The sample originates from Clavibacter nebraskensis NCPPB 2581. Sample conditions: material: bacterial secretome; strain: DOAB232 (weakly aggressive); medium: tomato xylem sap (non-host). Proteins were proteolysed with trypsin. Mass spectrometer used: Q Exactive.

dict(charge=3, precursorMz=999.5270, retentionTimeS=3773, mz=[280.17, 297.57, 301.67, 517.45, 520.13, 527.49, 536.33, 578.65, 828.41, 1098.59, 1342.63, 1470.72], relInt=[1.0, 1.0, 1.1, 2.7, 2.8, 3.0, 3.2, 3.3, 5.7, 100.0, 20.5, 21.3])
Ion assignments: 1098.59 (y11), 1470.72 (y15)
Top hit: AVGIDLGTTNSVVSVLEGGEPTVIANAEGAR
Confidence: 0.60
Also possible: none
Precursor neutral mass: 2995.559 Da